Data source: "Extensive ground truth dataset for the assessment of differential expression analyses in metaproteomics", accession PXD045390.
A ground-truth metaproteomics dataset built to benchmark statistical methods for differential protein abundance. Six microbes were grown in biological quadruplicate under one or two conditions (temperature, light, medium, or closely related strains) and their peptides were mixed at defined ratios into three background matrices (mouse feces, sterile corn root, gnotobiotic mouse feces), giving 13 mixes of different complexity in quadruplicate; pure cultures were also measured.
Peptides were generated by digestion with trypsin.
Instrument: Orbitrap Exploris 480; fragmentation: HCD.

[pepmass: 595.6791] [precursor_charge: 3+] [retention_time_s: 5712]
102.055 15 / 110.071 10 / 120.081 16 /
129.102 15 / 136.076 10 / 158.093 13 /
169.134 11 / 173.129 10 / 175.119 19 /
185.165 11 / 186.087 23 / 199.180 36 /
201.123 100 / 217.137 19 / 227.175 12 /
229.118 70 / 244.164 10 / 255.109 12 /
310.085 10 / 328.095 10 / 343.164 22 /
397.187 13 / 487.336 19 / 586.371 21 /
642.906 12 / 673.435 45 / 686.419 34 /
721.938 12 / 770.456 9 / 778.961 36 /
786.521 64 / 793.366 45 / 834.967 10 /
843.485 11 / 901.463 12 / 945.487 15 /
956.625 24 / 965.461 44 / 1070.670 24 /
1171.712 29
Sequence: VENASLTNGILSVALKR [99%]
Mods: none | Calculated mass: 1784.0156 Da | Error: -0.1 ppm | Share of listed intensity explained: 67% | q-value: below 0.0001 | Precursor neutral mass: 1784.015 Da | Residues the ladder does not order: G9-I10, S12-V13, A14-K16
Assigned peaks:
m/z 102.055: E immonium
m/z 158.093: y1-NH3
m/z 175.119: y1
m/z 186.087: int(NA)
m/z 199.180: int(IL-CO)
m/z 201.123: a2
m/z 227.175: int(IL)
m/z 229.118: b2
m/z 343.164: b3
m/z 487.336: y4
m/z 642.906: y12²⁺
m/z 673.435: y6
m/z 686.419: y13²⁺
m/z 721.938: y14²⁺
m/z 778.961: y15²⁺
m/z 786.521: y7
m/z 834.967: y16-NH3²⁺
m/z 843.485: y16²⁺
m/z 956.625: y9
m/z 1070.670: y10
m/z 1171.712: y11